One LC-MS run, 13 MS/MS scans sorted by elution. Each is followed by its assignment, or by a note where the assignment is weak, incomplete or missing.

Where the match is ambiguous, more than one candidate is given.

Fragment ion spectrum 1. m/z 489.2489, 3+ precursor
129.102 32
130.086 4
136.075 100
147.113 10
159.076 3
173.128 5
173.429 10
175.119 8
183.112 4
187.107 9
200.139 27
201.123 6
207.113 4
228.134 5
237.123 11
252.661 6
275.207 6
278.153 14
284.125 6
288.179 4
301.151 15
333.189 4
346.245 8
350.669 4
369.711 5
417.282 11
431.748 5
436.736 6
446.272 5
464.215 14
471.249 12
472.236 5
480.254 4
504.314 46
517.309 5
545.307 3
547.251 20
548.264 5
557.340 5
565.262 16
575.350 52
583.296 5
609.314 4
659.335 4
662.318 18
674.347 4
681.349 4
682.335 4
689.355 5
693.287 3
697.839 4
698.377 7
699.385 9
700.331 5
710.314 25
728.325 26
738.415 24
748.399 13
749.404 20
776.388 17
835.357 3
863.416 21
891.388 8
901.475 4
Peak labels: y1-H2O at 129.10, y1-NH3 at 130.09, Y immonium at 136.08, y1 at 147.11, int AS at 159.08, int AK at 200.14, y5(2+) at 252.66, y2 at 275.21, b2-NH3 at 284.13, y6(2+) at 288.18, b2 at 301.15, y3 at 346.25, y7(2+) at 369.71, y4 at 417.28, b3 at 464.22, y5 at 504.31, b4-H2O at 547.25, y6-H2O at 557.34, b4 at 565.26, y6 at 575.35, y10(2+) at 583.30, a5 at 700.33, b5-H2O at 710.31, b5 at 728.33, y7 at 738.42, b6 at 891.39, y8 at 901.48
Best match: NK[Carboxymethyl]YTYYASAAKK
Certainty: 0.75
Precursor neutral mass: 1464.725 Da

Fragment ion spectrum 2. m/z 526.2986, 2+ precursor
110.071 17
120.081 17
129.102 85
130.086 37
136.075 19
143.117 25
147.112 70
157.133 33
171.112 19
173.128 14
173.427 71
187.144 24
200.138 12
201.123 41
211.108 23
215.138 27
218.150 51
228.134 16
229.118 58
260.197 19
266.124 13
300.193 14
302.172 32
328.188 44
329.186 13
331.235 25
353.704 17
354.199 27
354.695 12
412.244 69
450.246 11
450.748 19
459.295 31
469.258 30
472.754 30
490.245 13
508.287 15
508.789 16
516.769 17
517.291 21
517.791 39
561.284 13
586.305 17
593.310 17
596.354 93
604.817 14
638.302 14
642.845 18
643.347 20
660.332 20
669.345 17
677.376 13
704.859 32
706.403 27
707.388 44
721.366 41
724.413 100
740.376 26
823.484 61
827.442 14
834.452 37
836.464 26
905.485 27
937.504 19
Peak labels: H immonium at 110.07, y1-H2O at 129.10, y1-NH3 at 130.09, y1 at 147.11, y2-H2O at 200.14, a2 at 201.12, b2-H2O at 211.11, y2 at 218.15, int VQ at 228.13, b2 at 229.12, int QH at 266.12, a3 at 300.19, b3 at 328.19, y3 at 331.24, y6-NH3(2+) at 354.20, y7(2+) at 412.24, int HQLA at 450.25, y4 at 459.30, parent-H2O(2+) at 517.29, parent-NH3(2+) at 517.79, b5 at 593.31, y5 at 596.35, y6-NH3 at 707.39, b6 at 721.37, y6 at 724.41, y7 at 823.48, b7 at 834.45, b8 at 905.49
Best match: [Formyl]-TVVQHQLAK
Certainty: 0.85
Modified residues: formylation on the N-terminus
Intensity explained: 59%
Precursor neutral mass: 1050.583 Da

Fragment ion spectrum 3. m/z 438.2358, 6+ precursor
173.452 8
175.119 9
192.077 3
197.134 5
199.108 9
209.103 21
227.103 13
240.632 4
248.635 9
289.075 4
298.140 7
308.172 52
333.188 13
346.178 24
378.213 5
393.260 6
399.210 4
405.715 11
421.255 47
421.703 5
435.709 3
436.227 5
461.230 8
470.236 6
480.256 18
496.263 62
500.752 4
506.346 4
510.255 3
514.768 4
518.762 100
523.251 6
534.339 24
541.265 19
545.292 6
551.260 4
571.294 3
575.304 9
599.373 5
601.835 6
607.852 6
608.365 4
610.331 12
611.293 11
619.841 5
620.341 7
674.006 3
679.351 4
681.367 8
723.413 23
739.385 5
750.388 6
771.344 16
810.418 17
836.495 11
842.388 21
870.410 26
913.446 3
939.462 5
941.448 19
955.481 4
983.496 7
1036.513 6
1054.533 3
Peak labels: y1 at 175.12, int PE-CO at 199.11, b2 at 209.10, int PE at 227.10, y4(2+) at 248.64, int PEA at 298.14, b3 at 308.17, y9(3+) at 346.18, a4 at 393.26, y3 at 399.21, y7(2+) at 405.72, b4 at 421.26, y8-H2O(2+) at 461.23, y8(2+) at 470.24, y4 at 496.26, a5 at 506.35, y9(2+) at 518.76, b5 at 534.34, int PEAKD at 541.27, y10(2+) at 575.30, b12(2+) at 607.85, y5 at 611.29, b13-H2O(2+) at 679.35, y6 at 739.39, y7 at 810.42, y8 at 939.46, y9 at 1036.51
Best match: AHVILAGARPIDC[+58.0055]VIPEAKDPSHR picked at isotope +1
Certainty: 0.90
Taxon: Enterocloster citroniae
Precursor neutral mass: 2623.371 Da (M+1 peak)

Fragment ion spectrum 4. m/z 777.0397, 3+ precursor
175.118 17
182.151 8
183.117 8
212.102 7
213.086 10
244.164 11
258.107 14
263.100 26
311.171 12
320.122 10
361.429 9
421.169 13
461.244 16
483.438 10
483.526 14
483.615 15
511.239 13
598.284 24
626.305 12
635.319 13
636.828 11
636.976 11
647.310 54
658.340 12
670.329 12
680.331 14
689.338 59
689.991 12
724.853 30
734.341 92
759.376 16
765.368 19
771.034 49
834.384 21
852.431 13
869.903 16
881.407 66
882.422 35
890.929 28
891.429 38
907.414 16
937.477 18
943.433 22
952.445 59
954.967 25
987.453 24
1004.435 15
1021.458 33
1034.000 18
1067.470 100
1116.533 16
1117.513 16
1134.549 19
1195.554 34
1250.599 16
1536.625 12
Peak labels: y1 at 175.12, int EQ at 258.11, b2 at 263.10, b3 at 320.12, b4 at 421.17, y4 at 461.24, b9(2+) at 511.24, y11(2+) at 598.28, y6 at 647.31, b12-H2O(2+) at 680.33, b12(2+) at 689.34, b13(2+) at 724.85, y7 at 734.34, parent-H2O(3+) at 771.03, y8 at 881.41, y16-NH3(2+) at 882.42, y16(2+) at 890.93, y16(2+) isotope at 891.43, b8 at 907.41, y9 at 952.45, y17(2+) at 954.97, b9-NH3 at 1004.44, b9 at 1021.46, y19(2+) at 1034.00, y10 at 1067.47, b10-H2O at 1116.53, b10-NH3 at 1117.51, b10 at 1134.55, y11 at 1195.55
Best match: [Formyl]-YAGTKTEQNLKDAFSGESQAR
Certainty: 0.80
Precursor neutral mass: 2328.097 Da

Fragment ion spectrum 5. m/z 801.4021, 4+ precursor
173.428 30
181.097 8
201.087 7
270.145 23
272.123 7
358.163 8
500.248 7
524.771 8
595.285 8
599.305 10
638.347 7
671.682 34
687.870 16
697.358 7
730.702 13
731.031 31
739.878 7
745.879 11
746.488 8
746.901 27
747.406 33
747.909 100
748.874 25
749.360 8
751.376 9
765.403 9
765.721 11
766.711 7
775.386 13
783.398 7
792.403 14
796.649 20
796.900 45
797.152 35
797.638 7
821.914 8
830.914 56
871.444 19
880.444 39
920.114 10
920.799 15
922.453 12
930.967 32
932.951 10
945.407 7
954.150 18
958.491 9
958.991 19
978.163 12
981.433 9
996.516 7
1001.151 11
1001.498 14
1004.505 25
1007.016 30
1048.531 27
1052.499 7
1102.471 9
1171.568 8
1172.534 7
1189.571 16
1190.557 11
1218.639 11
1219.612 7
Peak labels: b2 at 201.09, b3 at 272.12, int EDI at 358.16, b11(2+) at 595.29, y18(3+) at 671.68, y6-H2O at 747.41, y6 at 765.40, parent-H2O(4+) at 796.65, parent-NH3(4+) at 796.90, parent-NH3(4+) isotope at 797.15, y7 at 880.44, y17(2+) at 958.49, y17(2+) isotope at 958.99, y18(2+) at 1007.02, b10 at 1052.50, b11-H2O at 1171.57, b11-NH3 at 1172.53, b11 at 1189.57
Best match: EAAATFGKEFHPPVVKPTGNNEDINDYLK picked at isotope +1
Certainty: 0.90
Modified residues: none
Intensity explained: 32%
Taxon: [Clostridium] asparagiforme
Precursor neutral mass: 3201.579 Da (M+1 peak)

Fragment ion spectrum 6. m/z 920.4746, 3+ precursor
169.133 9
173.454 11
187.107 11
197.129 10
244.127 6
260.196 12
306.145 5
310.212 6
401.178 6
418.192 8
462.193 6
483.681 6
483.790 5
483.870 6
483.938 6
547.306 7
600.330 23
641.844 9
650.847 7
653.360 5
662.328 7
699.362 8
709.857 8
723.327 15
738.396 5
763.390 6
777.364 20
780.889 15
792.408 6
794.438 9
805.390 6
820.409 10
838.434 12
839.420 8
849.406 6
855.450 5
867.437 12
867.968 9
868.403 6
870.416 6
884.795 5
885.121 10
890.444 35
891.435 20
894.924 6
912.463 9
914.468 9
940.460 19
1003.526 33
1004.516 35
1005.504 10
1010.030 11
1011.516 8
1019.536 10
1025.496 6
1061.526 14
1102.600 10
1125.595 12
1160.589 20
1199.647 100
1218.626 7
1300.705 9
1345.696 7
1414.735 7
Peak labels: int PV-CO at 169.13, int PV at 197.13, int GK[Carboxymethyl] at 244.13, y2 at 260.20, b3 at 306.15, int PVI at 310.21, int SSGK[Carboxymethyl] at 418.19, b5-H2O at 462.19, y5 at 547.31, y11(2+) at 600.33, y12-H2O(2+) at 641.84, y12(2+) at 650.85, y6 at 662.33, y13-NH3(2+) at 699.36, b7 at 723.33, y15-NH3(2+) at 763.39, y7 at 777.36, b17(2+) at 780.89, b18-H2O(2+) at 820.41, y8 at 890.44, b9 at 891.44, parent-H2O(3+) at 914.47, y9 at 1003.53, b10 at 1004.52, y21-H2O(2+) at 1010.03, b11 at 1061.53, y10 at 1102.60, b12 at 1160.59, y11 at 1199.65, y25-H2O(2+) at 1218.63, y12 at 1300.71, b15 at 1345.70, y13 at 1414.74
Best match: AAYSSGK[Carboxymethyl]PALGVGAGNTPVIIDDTADIK
Certainty: 0.70
Precursor neutral mass: 2758.402 Da

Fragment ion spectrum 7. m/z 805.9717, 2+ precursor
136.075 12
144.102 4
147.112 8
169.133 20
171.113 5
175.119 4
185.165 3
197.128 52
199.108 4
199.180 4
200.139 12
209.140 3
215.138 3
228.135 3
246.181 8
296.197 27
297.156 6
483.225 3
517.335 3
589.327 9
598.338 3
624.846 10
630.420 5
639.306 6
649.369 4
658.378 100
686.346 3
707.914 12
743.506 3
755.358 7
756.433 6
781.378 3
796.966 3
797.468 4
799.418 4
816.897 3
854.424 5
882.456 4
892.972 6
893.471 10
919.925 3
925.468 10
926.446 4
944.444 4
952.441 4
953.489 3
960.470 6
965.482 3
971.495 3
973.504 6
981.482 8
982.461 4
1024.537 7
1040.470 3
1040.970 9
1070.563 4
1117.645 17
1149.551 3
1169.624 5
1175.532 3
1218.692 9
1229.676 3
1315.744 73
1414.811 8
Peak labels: y1 at 147.11, a2 at 169.13, int AV at 171.11, b2 at 197.13, int PT at 199.11, int TI at 215.14, y2 at 246.18, b3 at 296.20, y5 at 517.34, y6 at 630.42, y13-H2O(2+) at 649.37, y13(2+) at 658.38, y14(2+) at 707.91, y7 at 743.51, y15(2+) at 756.43, parent-H2O(2+) at 796.97, parent-H2O(2+) isotope at 797.47, y11 at 1117.65, y12 at 1218.69, y13 at 1315.74, y14 at 1414.81
Best match: VPVPTGS[Formyl]TTILTAVVK
Certainty: 0.55
Close rivals: VPVPTGST[Formyl]TILTAVVK, 0.15; VPVPTGSTT[Formyl]ILTAVVK, 0.15
The fragments leave the site open.
Precursor neutral mass: 1609.929 Da

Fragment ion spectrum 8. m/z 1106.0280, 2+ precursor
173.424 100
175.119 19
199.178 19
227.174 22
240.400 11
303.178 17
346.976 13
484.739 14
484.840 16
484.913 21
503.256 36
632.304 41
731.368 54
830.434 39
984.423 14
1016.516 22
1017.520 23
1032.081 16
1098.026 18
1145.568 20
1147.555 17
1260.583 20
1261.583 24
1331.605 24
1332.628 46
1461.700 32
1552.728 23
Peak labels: y1 at 175.12, a2 at 199.18, b2 at 227.17, y2 at 303.18, y4 at 503.26, y5 at 632.30, y6 at 731.37, y7 at 830.43, y8 at 1016.52, y8 isotope at 1017.52, y9 at 1145.57, y10 at 1260.58, y10 isotope at 1261.58, y11 at 1331.61
Best match: IIFNGNGYADEWVVEAEQR picked at isotope +1
Certainty: 0.80
Close rivals: IIFNGN[Deamidated]GYADEWVVEAEQR, 0.10; IIFN[Deamidated]GNGYADEWVVEAEQR, 0.05
A deamidated peptide is hard to tell from a heavier isotope of the unmodified one.
Taxon: Enterocloster citroniae
Precursor neutral mass: 2210.041 Da (M+1 peak)

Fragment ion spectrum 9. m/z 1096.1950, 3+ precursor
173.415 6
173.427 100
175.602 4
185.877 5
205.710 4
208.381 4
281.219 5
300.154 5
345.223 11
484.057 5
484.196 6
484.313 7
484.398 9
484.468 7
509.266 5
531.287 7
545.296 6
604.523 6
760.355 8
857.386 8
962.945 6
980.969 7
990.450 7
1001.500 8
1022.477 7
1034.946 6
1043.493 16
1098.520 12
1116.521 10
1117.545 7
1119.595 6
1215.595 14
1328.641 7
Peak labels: y3 at 345.22, y5 at 531.29, y7 at 760.36, y10 at 1001.50, y11-H2O at 1098.52, y11 at 1116.52, y12 at 1215.60
Best match: AYAHADEVVQQANYQAQAIVDAAVNDAN[Deamidated]GIR
Certainty: 0.60
Precursor neutral mass: 3285.563 Da

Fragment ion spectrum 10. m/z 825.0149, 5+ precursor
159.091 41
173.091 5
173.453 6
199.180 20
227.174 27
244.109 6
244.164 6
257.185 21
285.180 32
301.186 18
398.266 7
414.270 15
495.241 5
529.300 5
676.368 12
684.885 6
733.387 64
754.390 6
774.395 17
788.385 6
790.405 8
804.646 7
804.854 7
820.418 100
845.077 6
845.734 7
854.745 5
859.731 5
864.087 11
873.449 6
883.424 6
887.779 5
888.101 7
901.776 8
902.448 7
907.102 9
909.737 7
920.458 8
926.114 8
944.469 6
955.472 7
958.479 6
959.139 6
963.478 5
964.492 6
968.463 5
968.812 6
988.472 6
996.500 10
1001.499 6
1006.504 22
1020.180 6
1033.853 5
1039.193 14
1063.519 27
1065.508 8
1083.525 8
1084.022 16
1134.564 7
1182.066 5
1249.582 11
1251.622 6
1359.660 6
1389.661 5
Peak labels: W immonium at 159.09, a2 at 199.18, b2 at 227.17, int GW at 244.11, y2 at 244.16, y3 at 301.19, y4 at 414.27, y9-NH3(2+) at 495.24, y5 at 529.30, y6 at 676.37, y7 at 733.39, y8 at 820.42, b24(3+) at 920.46, b17-NH3(2+) at 968.46, y9-H2O at 988.47, b26(3+) at 996.50, y9 at 1006.50, b27(3+) at 1020.18, b28(3+) at 1039.19, y10 at 1063.52, y11 at 1134.56, y12 at 1249.58
Best match: LLLPVDHVEGK[Carboxymethyl]EFSNDTEHKVVDVIDAGWSGFDIGPK
Certainty: 0.15
Close rivals: LLLPVDHVEGKEFSNDTEHK[Carboxymethyl]VVDVIDAGWSGFDIGPK, 0.10
The fragments leave the site open.
Precursor neutral mass: 4120.038 Da

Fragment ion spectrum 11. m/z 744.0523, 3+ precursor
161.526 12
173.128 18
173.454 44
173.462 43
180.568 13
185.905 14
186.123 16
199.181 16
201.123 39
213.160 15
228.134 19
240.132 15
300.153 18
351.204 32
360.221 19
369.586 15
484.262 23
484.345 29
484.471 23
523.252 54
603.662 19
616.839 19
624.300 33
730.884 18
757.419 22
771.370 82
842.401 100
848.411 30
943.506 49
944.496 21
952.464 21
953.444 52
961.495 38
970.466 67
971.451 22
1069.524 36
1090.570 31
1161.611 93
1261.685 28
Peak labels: a2 at 173.13, int GK at 186.12, b2 at 201.12, int VQ at 228.13, y3 at 351.20, y5 at 523.25, y6 at 624.30, y7 at 771.37, y8 at 842.40, b9 at 943.51, y9-H2O at 952.46, y9-NH3 at 953.44, y9 at 970.47, y10 at 1069.52, b10 at 1090.57, b11 at 1161.61
Best match: SLIGKEISDFAVQAFTGN[Deamidated]GFK
Certainty: 0.95
Modified residues: deamidation on N18
Intensity explained: 59%
Taxon: Enterocloster hominis
Precursor neutral mass: 2229.135 Da

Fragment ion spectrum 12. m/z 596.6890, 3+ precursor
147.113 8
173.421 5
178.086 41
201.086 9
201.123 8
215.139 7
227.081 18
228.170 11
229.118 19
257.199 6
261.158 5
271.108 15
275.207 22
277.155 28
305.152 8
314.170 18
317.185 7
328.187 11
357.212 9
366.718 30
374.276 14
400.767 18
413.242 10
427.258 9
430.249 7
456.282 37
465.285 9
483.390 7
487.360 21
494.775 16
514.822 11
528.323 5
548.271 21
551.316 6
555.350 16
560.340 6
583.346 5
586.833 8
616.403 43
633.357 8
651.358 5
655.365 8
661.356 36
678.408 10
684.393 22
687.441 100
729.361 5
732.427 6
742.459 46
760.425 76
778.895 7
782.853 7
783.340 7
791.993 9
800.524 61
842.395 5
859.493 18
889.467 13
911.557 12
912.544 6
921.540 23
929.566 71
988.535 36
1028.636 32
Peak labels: none made
Best match: unknown
Precursor neutral mass: 1787.045 Da

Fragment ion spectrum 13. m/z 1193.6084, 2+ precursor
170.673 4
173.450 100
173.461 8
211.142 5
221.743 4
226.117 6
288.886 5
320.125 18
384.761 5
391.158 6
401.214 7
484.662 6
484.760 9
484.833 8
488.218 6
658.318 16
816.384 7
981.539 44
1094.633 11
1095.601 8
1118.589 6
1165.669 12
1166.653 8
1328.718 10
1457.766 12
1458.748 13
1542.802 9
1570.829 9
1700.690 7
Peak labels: y3 at 401.21, y6 at 658.32, b8 at 816.38, y9 at 981.54, y10 at 1094.63, y11 at 1165.67, y12 at 1328.72, y13 at 1457.77, y14 at 1570.83
Best match: GTDIGPQFLEYALPLIAGEPER
Certainty: 0.90
Modified residues: none
Intensity explained: 35%
Taxon: Enterocloster citroniae
Precursor neutral mass: 2385.202 Da

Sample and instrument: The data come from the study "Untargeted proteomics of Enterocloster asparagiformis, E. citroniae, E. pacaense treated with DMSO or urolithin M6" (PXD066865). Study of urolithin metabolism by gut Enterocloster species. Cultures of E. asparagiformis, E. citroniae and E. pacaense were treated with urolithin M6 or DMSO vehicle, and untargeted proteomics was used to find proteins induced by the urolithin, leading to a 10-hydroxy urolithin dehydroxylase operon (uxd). The digestion used trypsin. Measured on Orbitrap Fusion.